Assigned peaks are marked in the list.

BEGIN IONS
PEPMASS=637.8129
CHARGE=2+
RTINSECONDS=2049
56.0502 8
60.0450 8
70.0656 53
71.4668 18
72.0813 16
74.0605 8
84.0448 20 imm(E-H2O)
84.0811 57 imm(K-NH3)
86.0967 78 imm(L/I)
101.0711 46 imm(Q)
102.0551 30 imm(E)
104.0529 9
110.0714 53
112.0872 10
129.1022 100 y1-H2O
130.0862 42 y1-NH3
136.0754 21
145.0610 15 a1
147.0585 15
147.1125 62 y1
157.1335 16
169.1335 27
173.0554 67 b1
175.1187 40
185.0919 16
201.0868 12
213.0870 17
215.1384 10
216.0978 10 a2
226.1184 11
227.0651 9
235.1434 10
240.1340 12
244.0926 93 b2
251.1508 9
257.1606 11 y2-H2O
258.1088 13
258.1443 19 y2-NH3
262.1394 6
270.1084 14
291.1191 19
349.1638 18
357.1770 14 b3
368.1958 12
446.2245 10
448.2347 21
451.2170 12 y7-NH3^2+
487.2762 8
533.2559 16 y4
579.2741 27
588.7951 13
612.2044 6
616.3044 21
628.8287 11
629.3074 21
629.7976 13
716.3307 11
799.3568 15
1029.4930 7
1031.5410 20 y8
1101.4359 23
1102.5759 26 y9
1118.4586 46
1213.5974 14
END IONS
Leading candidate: (+43.01)-EALQEKEEQK
P(correct): 0.90
PTMs: carbamylation on the N-terminus
Formula: C52H87N15O22
Calculated mass: 1273.6150 Da
Precursor mass error: -2.9 ppm
Cleavages seen: 5 of 9
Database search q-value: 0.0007
From protein: Splicing factor 3B subunit 2 (SF3B2, Q13435)
Organism: Homo sapiens
Residues whose order the peaks leave open: Q4-K6, E7-Q9

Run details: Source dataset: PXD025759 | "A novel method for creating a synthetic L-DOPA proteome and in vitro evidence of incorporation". The sample was obtained from Homo sapiens. Conditions of this sample: strain: SH-SY5Y; material: cell lysate tryptic digest (pooled, untreated cells); treatment: none (unconverted control digest); dose: none. Digestion of the proteins employed trypsin. Note that the instrument was Q Exactive.